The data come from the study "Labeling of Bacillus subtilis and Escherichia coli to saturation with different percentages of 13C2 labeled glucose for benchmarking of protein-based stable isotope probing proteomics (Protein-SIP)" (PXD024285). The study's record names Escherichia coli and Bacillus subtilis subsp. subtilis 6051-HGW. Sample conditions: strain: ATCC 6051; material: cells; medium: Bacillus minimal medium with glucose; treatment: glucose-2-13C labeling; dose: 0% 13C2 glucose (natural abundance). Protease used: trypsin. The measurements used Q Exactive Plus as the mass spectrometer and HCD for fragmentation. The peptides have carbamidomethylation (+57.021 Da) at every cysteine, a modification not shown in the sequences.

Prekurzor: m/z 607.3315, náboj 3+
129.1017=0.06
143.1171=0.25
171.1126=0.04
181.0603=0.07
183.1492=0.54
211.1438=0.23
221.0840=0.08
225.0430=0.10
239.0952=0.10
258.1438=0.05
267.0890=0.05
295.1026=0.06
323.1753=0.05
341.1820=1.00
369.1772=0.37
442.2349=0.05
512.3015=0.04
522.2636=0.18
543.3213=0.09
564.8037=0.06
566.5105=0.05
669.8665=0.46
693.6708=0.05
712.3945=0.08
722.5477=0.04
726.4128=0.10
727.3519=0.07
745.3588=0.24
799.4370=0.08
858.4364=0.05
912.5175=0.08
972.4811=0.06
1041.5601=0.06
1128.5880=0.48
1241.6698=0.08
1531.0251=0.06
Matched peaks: 129.1017 y1-18, 181.0603 b2-18, 258.1438 y2-18, 341.1820 a4, 369.1772 b4, 564.8037 y10^2+, 669.8665 y12^2+, 712.3945 y6, 726.4128 y13^2+, 799.4370 y7, 912.5175 y8, 1041.5601 y9, 1128.5880 y10, 1241.6698 y11
Sequence: (pyro)-QSGIIPISELSSLHVEK
Confidence: very high
Chemical formula: C81H134N20O27; Precursor mass error: -0.0 ppm; Bond coverage: 8 of 16; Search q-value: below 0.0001; From protein: Small ribosomal subunit protein bS1 homolog (ypfD, P38494); Residues: 40-56; Organism: Bacillus subtilis; Neutral mass: 1818.973 Da